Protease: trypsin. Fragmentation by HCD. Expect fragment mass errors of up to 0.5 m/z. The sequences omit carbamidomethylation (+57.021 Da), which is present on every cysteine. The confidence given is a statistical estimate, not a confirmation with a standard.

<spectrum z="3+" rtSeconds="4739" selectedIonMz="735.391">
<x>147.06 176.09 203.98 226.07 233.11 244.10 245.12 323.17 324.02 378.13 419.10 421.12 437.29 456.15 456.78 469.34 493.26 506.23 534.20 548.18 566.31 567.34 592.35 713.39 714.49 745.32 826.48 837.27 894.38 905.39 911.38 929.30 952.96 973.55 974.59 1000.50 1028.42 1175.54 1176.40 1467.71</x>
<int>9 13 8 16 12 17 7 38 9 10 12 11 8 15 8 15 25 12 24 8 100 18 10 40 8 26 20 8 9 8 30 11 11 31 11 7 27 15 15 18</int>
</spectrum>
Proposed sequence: (+43.01)-CPPPELPGGPSVFIFPPKPK [high, 90%]
Calculated monoisotopic mass: 2203.1500 Da
Explained intensity: 49%
Bonds covered: 10 of 19
Observed mass: 2203.151 Da
Fragment ions: 147.06 is y(1), 244.10 is y(2), 469.34 is y(4), 566.31 is y(5), 713.39 is y(6), 826.48 is y(7), 973.55 is y(8), 1467.71 is y(14), 952.96 is y(18)²⁺, 203.98 is b(1), 226.07 is y(2)-H2O, 548.18 is y(5)-H2O, 176.09 is a(1), 567.34 is y(5) isotope, 714.49 is y(6) isotope, 974.59 is y(8) isotope